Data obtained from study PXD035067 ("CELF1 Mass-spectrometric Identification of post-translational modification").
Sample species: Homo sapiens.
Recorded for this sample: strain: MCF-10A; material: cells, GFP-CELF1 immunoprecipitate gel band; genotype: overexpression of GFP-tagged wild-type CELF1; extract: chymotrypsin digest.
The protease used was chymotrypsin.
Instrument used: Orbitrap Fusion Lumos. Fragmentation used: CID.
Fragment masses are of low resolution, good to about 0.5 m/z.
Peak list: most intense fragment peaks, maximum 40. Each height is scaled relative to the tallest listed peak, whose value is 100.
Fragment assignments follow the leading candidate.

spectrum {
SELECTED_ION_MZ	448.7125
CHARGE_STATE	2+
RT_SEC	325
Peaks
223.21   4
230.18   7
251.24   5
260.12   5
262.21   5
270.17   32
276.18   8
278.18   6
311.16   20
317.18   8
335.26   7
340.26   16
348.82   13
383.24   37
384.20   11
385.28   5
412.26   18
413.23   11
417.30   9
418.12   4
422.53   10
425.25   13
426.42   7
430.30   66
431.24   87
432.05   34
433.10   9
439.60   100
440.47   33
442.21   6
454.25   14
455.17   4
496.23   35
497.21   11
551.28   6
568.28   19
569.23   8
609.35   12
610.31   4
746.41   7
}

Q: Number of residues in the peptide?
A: 8 amino acid residues.

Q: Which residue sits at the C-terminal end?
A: Asparagine [N].

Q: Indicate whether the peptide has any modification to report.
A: Nope.

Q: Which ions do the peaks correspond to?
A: 270.17: y2 | 311.16: b3-H2O | 348.82: y6^2 | 383.24: y3 | 384.20: y3+i | 425.25: b4-H2O | 439.60: precursor-H2O^2 | 454.25: y4 | 455.17: y4+i | 496.23: b5-H2O | 551.28: y5-NH3 | 568.28: y5 | 569.23: y5+i | 609.35: b6-H2O | 746.41: b7-H2O

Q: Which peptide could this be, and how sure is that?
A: EAQNALHN
Confidence: confident, 99%

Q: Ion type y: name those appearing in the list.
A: y2, y3, y4, y5 and y6.